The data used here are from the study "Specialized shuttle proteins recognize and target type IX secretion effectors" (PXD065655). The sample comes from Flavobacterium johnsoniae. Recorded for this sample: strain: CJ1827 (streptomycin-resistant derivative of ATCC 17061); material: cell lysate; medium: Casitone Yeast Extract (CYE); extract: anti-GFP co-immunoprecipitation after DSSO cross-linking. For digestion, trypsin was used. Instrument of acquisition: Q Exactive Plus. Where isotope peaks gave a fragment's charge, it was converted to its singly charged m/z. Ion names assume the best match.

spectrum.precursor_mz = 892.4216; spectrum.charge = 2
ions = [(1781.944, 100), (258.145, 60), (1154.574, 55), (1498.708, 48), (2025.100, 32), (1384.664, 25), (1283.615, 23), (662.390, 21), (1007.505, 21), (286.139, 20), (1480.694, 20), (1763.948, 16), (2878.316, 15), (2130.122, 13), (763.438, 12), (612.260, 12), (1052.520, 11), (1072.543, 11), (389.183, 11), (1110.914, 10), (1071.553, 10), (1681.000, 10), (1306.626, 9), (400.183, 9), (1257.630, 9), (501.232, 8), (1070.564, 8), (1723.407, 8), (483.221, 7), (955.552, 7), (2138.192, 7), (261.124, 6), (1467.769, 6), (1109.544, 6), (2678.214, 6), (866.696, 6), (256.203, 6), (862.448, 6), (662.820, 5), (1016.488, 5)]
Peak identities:
258.145	a2+
261.124	internal PY
286.139	b2+
400.183	b3+
483.221	b4-H2O+
501.232	b4+
612.260	b5-H2O+
662.390	y6+
763.438	y7+
1007.505	y9+
1154.574	y10+
1283.615	y11+
1384.664	y12+
1480.694	y13-H2O+
1498.708	y13+
Top candidate: D[Carbamidomethyl]INTEFDETPYALAK
Estimated confidence: 50%
Other candidates: [Carbamidomethyl]-DINTEFDETPYALAK (25%)
The fragments leave the site open.